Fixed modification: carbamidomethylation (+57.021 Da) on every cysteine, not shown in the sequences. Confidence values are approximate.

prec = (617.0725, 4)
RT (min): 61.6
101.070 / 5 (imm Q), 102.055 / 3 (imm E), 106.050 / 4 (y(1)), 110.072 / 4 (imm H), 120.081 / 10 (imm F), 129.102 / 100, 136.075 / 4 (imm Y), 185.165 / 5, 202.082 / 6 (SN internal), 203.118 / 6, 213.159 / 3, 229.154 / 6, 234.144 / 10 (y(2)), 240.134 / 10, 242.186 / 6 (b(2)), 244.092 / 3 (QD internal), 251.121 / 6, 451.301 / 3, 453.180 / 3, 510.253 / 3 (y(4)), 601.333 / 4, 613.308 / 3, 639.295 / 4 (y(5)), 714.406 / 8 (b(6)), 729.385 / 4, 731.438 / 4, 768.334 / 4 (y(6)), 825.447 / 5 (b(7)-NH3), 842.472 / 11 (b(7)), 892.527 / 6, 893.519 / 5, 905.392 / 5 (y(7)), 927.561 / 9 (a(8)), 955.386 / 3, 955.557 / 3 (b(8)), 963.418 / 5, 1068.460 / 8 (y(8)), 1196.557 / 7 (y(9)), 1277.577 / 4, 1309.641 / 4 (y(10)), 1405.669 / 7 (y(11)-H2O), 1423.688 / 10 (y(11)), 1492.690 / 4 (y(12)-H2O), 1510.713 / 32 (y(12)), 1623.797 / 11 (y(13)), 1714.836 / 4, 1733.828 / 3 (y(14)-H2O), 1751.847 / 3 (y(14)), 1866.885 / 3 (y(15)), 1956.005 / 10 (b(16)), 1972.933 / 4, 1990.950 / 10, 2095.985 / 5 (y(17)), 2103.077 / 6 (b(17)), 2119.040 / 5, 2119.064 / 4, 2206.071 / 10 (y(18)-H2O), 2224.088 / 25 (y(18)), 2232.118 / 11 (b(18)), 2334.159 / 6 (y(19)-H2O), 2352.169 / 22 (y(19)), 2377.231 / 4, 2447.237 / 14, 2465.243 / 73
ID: IKKTQDQISNIKYHEEFEKS
Confidence: 0.99
Also possible: none
Modified residues: none
Mass error: +0.4 ppm
Explained intensity: 50%
Backbone bonds with an ion: 18 of 19
Source protein: LIM and SH3 domain protein 1 (Lasp1, Q61792)
Species: Mus musculus
Neutral mass: 2464.261 Da
Order not fixed by the main ion series: T4-Q5

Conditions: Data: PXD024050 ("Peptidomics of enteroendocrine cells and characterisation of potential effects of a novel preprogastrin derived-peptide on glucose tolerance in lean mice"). Source organism: Mus musculus. Protease treatment was omitted before the peptides were measured. MS instrument: Q Exactive.